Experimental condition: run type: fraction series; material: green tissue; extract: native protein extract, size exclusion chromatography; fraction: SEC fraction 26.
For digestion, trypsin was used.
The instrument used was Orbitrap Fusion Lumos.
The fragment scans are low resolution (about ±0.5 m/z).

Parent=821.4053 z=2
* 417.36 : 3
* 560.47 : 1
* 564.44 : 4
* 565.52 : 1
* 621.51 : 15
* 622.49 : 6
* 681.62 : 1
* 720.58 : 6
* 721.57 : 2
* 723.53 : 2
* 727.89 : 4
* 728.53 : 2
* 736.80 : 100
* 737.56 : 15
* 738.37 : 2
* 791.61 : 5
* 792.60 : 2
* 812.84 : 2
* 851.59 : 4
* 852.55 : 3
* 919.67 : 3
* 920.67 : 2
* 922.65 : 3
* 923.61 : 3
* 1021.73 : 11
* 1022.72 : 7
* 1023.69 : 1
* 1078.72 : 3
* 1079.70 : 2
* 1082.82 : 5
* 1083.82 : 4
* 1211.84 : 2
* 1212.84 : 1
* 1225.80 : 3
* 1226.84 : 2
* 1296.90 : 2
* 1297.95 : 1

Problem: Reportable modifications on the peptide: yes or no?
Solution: None.

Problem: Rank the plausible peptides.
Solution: GIPYEYQAVGFANGR (99%)

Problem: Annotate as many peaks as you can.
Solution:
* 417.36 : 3 [y4]
* 560.47 : 1 [b5]
* 564.44 : 4 [y5]
* 565.52 : 1 [y5 iso1]
* 621.51 : 15 [y6]
* 622.49 : 6 [y6 iso1]
* 681.62 : 1 [unknown]
* 720.58 : 6 [y7]
* 721.57 : 2 [y7 iso1]
* 723.53 : 2 [b6]
* 727.89 : 4 [unknown]
* 728.53 : 2 [unknown]
* 736.80 : 100 [y13²⁺]
* 737.56 : 15 [unknown]
* 738.37 : 2 [unknown]
* 791.61 : 5 [y8]
* 792.60 : 2 [y8 iso1]
* 812.84 : 2 [unknown]
* 851.59 : 4 [b7]
* 852.55 : 3 [unknown]
* 919.67 : 3 [y9]
* 920.67 : 2 [y9 iso1]
* 922.65 : 3 [b8]
* 923.61 : 3 [unknown]
* 1021.73 : 11 [b9]
* 1022.72 : 7 [b9 iso1]
* 1023.69 : 1 [unknown]
* 1078.72 : 3 [b10]
* 1079.70 : 2 [b10 iso1]
* 1082.82 : 5 [y10]
* 1083.82 : 4 [y10 iso1]
* 1211.84 : 2 [unknown]
* 1212.84 : 1 [unknown]
* 1225.80 : 3 [b11]
* 1226.84 : 2 [b11 iso1]
* 1296.90 : 2 [b12]
* 1297.95 : 1 [b12 iso1]

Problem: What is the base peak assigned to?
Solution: m/z: 736.80 | Ion: y13²⁺ | Description: the last 13 residues (PYEYQAVGFANGR), charge 2+

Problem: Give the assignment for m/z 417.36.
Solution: m/z 417.36: y4, the last 4 residues (ANGR), charge 1+.

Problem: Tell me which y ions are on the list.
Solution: y4, y5, y6, y7, y8, y9, y10 and y13.

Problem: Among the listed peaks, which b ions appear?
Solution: b5, b6, b7, b8, b9, b10, b11 and b12.